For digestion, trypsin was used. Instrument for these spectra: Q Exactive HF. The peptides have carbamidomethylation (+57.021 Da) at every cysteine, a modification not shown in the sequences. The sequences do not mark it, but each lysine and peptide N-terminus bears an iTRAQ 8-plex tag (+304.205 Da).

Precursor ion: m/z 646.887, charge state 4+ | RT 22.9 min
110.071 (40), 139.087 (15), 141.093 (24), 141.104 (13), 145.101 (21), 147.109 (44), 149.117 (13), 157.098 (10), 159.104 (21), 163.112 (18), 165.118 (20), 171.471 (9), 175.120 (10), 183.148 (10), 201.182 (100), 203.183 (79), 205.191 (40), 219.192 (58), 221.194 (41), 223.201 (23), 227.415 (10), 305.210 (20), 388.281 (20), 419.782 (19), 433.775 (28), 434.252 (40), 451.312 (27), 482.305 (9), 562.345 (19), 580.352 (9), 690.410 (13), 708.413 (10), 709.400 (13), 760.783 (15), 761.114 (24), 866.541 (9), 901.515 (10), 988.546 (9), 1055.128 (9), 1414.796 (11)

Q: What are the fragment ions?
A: {"imm(H)": 110.071, "intact tag": 305.210, "b2(2+)": 433.775, "b1": 434.252, "y1": 451.312, "b3(2+)": 482.305, "y2-H2O": 562.345, "y2": 580.352, "y6(2+)": 690.410, "y3": 709.400, "b2": 866.541}

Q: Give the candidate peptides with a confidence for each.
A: EKPIETHKEEK, 0.99

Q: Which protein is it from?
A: Tropomodulin 2 (A0A8C2PD22), residues 102 to 112; the same sequence is also encoded elsewhere (other genes: 1).

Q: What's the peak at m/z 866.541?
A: You are looking at b2 at m/z 866.541, which corresponds to the first 2 residues (EK), charge 1+.